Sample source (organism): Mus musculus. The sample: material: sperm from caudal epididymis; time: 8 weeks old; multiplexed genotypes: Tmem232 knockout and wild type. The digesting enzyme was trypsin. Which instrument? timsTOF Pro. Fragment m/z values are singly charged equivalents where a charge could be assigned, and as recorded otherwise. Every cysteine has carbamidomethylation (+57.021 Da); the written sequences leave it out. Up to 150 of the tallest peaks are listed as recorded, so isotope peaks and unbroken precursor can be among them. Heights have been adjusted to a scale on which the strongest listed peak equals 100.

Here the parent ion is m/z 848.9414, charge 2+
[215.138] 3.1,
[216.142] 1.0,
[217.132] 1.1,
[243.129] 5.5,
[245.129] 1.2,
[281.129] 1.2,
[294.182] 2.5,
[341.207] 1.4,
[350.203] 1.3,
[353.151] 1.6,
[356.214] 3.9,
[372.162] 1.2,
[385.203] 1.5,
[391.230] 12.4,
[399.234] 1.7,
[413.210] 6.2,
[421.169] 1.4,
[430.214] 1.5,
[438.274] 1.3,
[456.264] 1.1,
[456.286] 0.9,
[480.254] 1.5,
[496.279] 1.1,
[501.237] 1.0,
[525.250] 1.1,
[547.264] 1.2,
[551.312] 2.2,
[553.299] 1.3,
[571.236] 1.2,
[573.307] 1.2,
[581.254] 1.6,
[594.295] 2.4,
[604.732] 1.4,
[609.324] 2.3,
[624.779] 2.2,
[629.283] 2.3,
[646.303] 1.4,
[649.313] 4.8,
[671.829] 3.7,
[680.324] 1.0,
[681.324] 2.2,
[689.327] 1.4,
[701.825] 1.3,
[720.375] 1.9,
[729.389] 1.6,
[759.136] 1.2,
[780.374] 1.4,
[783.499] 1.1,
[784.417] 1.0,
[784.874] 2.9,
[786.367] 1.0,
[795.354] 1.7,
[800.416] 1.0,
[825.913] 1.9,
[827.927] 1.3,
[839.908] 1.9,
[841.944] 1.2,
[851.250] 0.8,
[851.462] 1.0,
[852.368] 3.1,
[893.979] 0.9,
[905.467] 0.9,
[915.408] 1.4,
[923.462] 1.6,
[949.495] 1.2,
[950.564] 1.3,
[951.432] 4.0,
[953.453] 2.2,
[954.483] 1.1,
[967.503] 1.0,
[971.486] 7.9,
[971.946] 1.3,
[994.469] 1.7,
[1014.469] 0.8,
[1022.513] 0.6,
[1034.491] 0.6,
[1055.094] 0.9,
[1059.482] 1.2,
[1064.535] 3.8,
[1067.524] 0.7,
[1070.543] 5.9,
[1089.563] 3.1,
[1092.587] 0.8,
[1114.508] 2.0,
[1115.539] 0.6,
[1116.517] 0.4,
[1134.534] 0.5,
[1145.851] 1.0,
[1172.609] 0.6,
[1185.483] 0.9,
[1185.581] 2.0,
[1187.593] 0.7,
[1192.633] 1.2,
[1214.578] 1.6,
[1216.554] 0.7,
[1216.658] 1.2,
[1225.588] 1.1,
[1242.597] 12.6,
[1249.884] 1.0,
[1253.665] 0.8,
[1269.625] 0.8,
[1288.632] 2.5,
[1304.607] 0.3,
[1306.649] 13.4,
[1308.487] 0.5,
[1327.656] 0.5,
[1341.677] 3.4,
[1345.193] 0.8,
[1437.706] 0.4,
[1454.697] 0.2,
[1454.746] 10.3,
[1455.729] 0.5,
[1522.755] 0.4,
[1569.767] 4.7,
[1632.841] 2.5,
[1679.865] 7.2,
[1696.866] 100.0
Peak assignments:
294.182: y2 +FK
391.230: y3 +P
629.283: y5 +TD(na)
971.486: y9
1070.543: y10 +V
1185.581: y11 +D
1242.597: y12 +G
1341.677: y13 +V
1454.746: y14 +L
784.417: y15^2 +I
243.129: b2 +EI
356.214: b3 +L
1306.649: b13
953.453: y9-H2O
1225.588: y12-NH3
1437.706: y14-NH3
609.324: b6-H2O
1288.632: b13-H2O
215.138: a2
1696.866: prec
216.142: a2 iso1
Match: EILVGDVGATITDPFK with a sodium ion in place of a proton (+21.982 Da) (unlocalised)
Assignment confidence: very likely, 90%
Source protein: Destrin (Dstn, Q9R0P5)
Protein's organism: Mus musculus
Neutral mass: 1695.868 Da